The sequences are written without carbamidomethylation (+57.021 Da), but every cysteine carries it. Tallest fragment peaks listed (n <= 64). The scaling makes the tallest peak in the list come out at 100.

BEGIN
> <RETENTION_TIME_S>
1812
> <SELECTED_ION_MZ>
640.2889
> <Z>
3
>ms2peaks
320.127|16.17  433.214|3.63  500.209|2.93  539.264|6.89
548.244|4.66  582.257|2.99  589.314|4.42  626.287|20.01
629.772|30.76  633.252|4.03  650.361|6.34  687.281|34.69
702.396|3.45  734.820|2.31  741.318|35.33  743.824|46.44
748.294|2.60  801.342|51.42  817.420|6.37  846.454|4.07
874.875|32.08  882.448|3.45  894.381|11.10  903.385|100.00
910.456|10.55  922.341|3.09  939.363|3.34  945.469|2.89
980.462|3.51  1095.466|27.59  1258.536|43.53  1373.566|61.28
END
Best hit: IGFDLDYD(-18.01)EKDSSYNR, low; alternatively IGFDLDYDE(-18.01)KDSSYNR, very low
Measured neutral mass: 1917.845 Da
Fragment assignments for the first candidate:
320.13 int GFD
433.21 b_4
539.26 y_4
548.24 y_9++
626.29 y_5
629.77 y_10++
687.28 y_11++
734.82 y_12-H2O++
741.32 y_6
743.82 y_12++
801.34 y_13++
874.88 y_14++
894.38 y_15-H2O++
903.39 y_15++
980.46 y_8-H2O
1095.47 y_9
1258.54 y_10
1373.57 y_11

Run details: Sample origin: Arabidopsis thaliana. The sample: material: rosette leaf, StrepTactin affinity eluate. The protease used was trypsin. What were the spectra measured on? Q Exactive.